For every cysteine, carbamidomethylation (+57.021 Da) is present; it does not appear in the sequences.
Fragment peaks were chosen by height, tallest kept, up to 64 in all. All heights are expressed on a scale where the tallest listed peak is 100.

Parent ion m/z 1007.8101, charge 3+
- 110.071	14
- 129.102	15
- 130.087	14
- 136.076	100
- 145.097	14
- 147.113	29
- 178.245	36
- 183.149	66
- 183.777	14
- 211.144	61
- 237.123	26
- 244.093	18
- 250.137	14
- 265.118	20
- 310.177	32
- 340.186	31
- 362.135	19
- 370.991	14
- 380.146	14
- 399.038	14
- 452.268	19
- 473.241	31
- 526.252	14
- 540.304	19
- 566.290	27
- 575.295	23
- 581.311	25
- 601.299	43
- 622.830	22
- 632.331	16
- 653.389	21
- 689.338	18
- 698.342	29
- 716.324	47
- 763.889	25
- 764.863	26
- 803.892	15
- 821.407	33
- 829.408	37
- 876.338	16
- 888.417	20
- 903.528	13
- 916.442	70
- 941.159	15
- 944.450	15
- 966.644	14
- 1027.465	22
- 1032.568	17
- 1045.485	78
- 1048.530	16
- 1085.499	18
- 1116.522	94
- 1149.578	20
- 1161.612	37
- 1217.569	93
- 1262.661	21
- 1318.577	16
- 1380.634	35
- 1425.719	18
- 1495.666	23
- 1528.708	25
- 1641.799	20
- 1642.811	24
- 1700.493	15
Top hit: LPLESILHEETYTDYTAESIDQYYK (firm, 99%)
Modified residues: none
Molecular formula: C137H201N29O48
Calculated mass: 3020.4179 Da
Mass error: -3.1 ppm
Bonds covered: 20 of 24
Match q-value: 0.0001
Neutral mass: 3020.408 Da
Order taken from the database: L1-P2, L3-S5, L7-H8
Peak identities:
147.113,y1
310.177,y2
473.241,y3
237.123,y3++
601.299,y4
716.324,y5
829.408,y6
916.442,y7
1045.485,y8
1116.522,y9
1217.569,y10
1380.634,y11
1495.666,y12
211.144,b2
540.304,b5
653.389,b6
903.528,b8
452.268,b8++
1032.568,b9
1161.612,b10
581.311,b10++
1262.661,b11
1425.719,b12
763.889,b13++
1641.799,b14
821.407,b14++
129.102,y1-H2O
130.087,y1-NH3
1027.465,y8-H2O
622.830,b11-H2O++
944.450,b16-H2O++
183.149,a2
244.093,internal DQ
265.118,internal TY
340.186,internal PLE
362.135,internal YTD-H2O
380.146,internal YTD
110.071,immonium H
136.076,immonium Y
1642.811,b14 isotope

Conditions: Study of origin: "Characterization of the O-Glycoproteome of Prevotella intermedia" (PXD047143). Sampled organism(s): Prevotella intermedia ATCC 25611 = DSM 20706. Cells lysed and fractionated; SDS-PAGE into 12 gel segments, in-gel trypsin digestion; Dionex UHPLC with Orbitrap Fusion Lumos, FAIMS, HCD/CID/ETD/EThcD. Experimental condition: strain: ATCC 25611. The sample was digested using trypsin. Spectrometer: Orbitrap Fusion Lumos.